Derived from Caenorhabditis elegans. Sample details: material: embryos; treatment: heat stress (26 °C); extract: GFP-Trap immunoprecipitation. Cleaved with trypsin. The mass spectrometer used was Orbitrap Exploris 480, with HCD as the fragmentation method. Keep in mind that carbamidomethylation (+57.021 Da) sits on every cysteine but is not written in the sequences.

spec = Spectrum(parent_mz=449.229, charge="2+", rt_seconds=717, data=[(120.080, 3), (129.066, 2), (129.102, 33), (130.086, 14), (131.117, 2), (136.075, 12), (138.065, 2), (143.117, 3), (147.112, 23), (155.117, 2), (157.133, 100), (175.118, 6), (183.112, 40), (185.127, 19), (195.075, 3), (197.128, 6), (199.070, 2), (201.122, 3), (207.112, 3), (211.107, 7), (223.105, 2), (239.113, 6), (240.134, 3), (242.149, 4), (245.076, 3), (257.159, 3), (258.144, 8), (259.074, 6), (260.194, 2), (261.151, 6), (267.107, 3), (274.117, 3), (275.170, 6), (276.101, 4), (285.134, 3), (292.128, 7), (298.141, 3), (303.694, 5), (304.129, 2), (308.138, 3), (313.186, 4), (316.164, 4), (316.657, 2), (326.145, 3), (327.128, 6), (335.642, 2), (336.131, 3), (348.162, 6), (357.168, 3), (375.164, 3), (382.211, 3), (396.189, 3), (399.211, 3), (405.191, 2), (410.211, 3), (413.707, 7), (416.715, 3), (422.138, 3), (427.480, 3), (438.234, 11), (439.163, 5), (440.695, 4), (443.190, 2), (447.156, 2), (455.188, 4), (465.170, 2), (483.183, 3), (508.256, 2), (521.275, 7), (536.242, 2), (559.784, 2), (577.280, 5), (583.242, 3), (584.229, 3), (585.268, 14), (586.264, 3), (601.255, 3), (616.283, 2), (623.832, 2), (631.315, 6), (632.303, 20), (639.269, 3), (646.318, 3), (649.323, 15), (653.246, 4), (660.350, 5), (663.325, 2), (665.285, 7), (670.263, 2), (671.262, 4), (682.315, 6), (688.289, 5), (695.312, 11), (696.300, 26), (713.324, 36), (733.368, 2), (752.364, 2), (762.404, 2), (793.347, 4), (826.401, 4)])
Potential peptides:
#1 ALQM[+15.9949]YQK	near certain, 99%
Theoretical neutral mass: 896.4426 Da | Explained intensity: 53% | Cleavages seen: 6 of 6 | From protein: RNA polymerase-associated protein CTR9 (ctr-9, Q03560) | Position in protein: 663-669
Matched peaks:
ion	m/z
y1	147.11
y2	275.17
y3	438.23
y4	585.27
y5	713.32
y5^2	357.17
y6	826.40
y6^2	413.71
b2	185.13
b3	313.19
y1-H2O	129.10
y1-NH3	130.09
y2-H2O	257.16
y2-NH3	258.14
y5-CH4SO	649.32
y5-NH3	696.30
y6-NH3^2	405.19
b4-NH3	443.19
a2	157.13
internal-LQ	242.15
internal-QM[+15.9949]	276.10
internal-YQ	292.13
internal-QM[+15.9949]Y	439.16
imm(Y)	136.08